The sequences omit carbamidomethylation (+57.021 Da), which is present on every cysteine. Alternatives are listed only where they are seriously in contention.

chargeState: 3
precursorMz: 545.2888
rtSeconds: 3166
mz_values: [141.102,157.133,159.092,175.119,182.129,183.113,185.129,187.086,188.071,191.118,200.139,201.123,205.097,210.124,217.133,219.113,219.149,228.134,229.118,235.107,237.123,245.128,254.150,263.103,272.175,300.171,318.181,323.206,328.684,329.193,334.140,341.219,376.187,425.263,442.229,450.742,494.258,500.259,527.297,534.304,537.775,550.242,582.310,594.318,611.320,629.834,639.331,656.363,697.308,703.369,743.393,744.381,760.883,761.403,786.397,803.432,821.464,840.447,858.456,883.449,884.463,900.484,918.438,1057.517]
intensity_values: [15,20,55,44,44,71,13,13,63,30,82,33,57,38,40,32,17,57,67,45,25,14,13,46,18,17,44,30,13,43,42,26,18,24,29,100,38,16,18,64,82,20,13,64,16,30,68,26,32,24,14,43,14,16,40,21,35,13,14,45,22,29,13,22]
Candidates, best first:
#1 IDFALSSPFGGGRPGR 99%
PTMs: none | Chemical formula: C73H112N22O21 | Monoisotopic mass: 1632.8372 Da | Precursor neutral mass: 1632.845 Da | Peptide ends: one end was not made by the enzyme | Residues whose order the peaks leave open: G11-R13, P14-G15
Peak assignments: 157.133 is int AL-CO; 175.119 is y1+; 185.129 is int AL; 191.118 is int FA-CO; 201.123 is a2+; 205.097 is int FG; 217.133 is int PF-CO; 219.113 is int FA; 229.118 is b2+; 235.107 is int DF-CO; 245.128 is int PF; 263.103 is int DF; 300.171 is y6++; 328.684 is y7++; 329.193 is y3+; 334.140 is int DFA; 376.187 is b3+; 442.229 is y9-NH3++; 450.742 is y9++; 494.258 is y10++; 537.775 is y11++; 582.310 is y6-NH3+; 594.318 is y12++; 629.834 is y13++; 639.331 is y7-NH3+; 656.363 is y7+; 703.369 is y14++; 760.883 is y15++; 786.397 is y8-NH3+; 803.432 is y8+; 883.449 is y9-NH3+; 900.484 is y9+; 1057.517 is y11-NH3+

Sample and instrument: The sample is from Madurella mycetomatis. Sample details: strain: MM55; material: mycelia; treatment: iron limitation; time: 7 days; medium: iron-deplete yeast nitrogen base with glucose and glutamine, pH 6.5; extract: SDS lysate, FASP tryptic digest. Proteolysis: trypsin. Instrument: Q Exactive, HCD.